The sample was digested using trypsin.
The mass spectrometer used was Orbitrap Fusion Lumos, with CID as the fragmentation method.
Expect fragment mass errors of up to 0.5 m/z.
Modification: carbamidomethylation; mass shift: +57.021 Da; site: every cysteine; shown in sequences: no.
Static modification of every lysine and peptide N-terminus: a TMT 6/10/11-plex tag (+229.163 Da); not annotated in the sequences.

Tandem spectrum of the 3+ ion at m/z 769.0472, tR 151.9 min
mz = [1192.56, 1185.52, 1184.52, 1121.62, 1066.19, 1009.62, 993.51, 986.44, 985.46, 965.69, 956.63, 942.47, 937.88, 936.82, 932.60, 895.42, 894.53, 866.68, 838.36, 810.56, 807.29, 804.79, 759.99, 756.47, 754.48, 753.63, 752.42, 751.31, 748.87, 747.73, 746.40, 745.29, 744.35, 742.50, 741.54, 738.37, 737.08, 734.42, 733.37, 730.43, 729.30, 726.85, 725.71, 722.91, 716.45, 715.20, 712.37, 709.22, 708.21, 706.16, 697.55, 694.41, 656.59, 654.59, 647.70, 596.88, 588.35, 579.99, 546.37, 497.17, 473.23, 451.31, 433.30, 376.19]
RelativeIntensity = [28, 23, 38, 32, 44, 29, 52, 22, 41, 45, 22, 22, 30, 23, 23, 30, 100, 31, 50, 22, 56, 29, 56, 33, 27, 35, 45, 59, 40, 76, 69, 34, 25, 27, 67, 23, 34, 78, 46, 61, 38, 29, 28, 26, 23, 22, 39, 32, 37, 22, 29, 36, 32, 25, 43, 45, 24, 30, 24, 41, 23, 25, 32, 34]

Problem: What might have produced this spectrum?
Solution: YTSIAEVQAQM(+15.99)EEEYLR
Estimated probability: 99%
Runners-up: none

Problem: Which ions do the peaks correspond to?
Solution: 433.30 is y3-H2O, 451.31 is y3, 596.88 is b9 2+, 694.41 is b4, 697.55 is y11-H2O 2+, 706.16 is y11 2+, 734.42 is b11 2+, 838.36 is y6, 894.53 is b6, 895.42 is b6 isotope, 985.46 is y7, 986.44 is y7 isotope, 993.51 is b7, 1009.62 is b15 2+, 1066.19 is b16 2+, 1121.62 is b8, 1184.52 is y9, 1185.52 is y9 isotope, 1192.56 is b9

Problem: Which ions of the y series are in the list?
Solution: y3, y6, y7, y9 and y11.